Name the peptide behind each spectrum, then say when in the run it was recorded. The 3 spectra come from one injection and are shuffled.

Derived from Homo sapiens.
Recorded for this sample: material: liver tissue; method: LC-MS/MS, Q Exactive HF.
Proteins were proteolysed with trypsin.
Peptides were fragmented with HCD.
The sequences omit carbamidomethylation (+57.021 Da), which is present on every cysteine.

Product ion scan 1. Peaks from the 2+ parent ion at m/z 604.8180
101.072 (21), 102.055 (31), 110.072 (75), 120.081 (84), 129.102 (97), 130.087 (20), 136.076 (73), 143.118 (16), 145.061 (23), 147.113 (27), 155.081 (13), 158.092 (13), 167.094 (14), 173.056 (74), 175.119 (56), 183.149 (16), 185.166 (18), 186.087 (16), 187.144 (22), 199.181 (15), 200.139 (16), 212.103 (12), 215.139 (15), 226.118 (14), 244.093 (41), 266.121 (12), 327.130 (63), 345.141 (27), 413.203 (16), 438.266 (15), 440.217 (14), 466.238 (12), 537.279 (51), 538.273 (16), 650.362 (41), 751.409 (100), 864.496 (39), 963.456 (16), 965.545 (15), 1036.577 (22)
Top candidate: [Carbamyl]-EATLTIAQYR, probability 0.99
Ion assignments:
101.072 → imm(Q)
102.055 → imm(E)
136.076 → imm(Y)
145.061 → a1
158.092 → y1-NH3
173.056 → b1
175.119 → y1
187.144 → int TL-CO
215.139 → int TL
244.093 → b2
327.130 → b3-H2O
345.141 → b3
440.217 → b4-H2O
466.238 → y3
537.279 → y4
650.362 → y5
751.409 → y6
864.496 → y7
965.545 → y8
1036.577 → y9
Eluted at 55.5 min

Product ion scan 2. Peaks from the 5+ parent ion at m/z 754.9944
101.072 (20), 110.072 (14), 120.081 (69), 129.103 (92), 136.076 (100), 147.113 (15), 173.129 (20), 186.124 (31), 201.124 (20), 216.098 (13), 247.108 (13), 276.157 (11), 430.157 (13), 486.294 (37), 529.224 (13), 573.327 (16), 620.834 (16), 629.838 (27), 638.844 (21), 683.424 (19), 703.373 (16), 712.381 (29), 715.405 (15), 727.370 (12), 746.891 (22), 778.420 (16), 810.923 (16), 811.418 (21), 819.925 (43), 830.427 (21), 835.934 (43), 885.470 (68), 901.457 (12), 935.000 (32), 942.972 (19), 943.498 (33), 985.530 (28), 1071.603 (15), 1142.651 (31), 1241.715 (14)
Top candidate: GKPIHHFLGTSTFSQYTVVDENAVAKIDAASPLEK, probability 0.99
Ion assignments:
101.072 → imm(Q)
110.072 → imm(H)
120.081 → imm(F)
129.103 → y1-H2O
136.076 → imm(Y)
147.113 → y1
173.129 → int TV-CO
186.124 → b2
201.124 → int TV
216.098 → int SQ
276.157 → y2
430.157 → int DENA
486.294 → y4
573.327 → y5
629.838 → b12-H2O(2+)
638.844 → b12(2+)
703.373 → b13-H2O(2+)
712.381 → b13(2+)
715.405 → y7
746.891 → b14-H2O(2+)
778.420 → y15(2+)
810.923 → b15-H2O(2+)
811.418 → b15-NH3(2+)
819.925 → b15(2+)
830.427 → y8
835.934 → y16(2+)
885.470 → y17(2+)
901.457 → b16(2+)
935.000 → y18(2+)
942.972 → b17-H2O(2+)
943.498 → y9
985.530 → y19(2+)
1071.603 → y10
1142.651 → y11
1241.715 → y12
Eluted at 69.8 min

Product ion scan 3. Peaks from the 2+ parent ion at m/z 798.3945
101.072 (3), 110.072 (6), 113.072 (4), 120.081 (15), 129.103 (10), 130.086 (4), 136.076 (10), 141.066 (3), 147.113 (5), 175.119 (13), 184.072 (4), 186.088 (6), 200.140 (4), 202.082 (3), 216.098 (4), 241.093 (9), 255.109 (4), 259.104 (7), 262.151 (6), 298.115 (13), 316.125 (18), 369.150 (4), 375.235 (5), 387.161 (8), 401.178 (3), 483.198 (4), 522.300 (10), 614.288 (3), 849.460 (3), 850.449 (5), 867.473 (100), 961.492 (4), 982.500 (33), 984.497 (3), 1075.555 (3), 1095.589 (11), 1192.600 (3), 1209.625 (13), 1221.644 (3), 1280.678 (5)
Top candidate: [Carbamyl]-GTGGANIDPTFFLSR, probability 0.99
Ion assignments:
120.081 → imm(F)
175.119 → y1
184.072 → b2-H2O
186.088 → int AN
202.082 → b2
216.098 → int TGG
241.093 → b3-H2O
259.104 → b3
262.151 → y2
298.115 → b4-H2O
316.125 → b4
369.150 → b5-H2O
375.235 → y3
387.161 → b5
483.198 → b6-H2O
522.300 → y4
614.288 → b7
849.460 → y7-H2O
850.449 → y7-NH3
867.473 → y7
982.500 → y8
1095.589 → y9
1192.600 → y10-NH3
1209.625 → y10
Eluted at 81.3 min